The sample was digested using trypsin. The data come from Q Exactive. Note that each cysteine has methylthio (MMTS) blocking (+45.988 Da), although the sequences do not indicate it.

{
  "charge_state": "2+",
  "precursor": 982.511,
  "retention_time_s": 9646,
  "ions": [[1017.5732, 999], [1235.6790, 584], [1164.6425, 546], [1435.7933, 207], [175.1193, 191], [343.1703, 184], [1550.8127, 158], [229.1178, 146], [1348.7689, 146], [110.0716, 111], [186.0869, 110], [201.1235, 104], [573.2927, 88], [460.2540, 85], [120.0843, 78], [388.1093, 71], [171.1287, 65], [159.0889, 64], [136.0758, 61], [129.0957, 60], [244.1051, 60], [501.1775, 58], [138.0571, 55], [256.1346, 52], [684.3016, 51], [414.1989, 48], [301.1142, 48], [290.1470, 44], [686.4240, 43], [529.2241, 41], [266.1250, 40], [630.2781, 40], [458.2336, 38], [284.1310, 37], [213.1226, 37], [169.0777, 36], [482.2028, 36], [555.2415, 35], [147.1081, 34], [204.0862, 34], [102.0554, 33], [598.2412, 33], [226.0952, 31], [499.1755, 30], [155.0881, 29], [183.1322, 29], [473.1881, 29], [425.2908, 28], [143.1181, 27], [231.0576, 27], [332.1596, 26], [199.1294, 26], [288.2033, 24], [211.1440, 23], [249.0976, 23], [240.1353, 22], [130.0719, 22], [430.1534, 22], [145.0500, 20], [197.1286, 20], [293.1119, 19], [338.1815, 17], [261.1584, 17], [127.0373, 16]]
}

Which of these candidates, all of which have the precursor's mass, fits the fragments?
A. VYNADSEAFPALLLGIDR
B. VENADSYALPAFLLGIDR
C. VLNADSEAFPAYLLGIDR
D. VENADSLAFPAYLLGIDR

Best fit: D

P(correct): 0.99
Marked peaks: 175.1193 [y1] | 290.1470 [y2] | 460.2540 [y4] | 686.4240 [y6] | 1017.5732 [y9] | 1164.6425 [y10] | 1235.6790 [y11] | 1348.7689 [y12] | 1435.7933 [y13] | 1550.8127 [y14] | 229.1178 [b2] | 414.1989 [b4] | 529.2241 [b5] | 598.2412 [b6-H2O] | 201.1235 [a2] | 186.0869 [int(NA)] | 301.1142 [int(NAD)] | 332.1596 [int(PAY)] | 102.0554 [immonium E] | 136.0758 [immonium Y]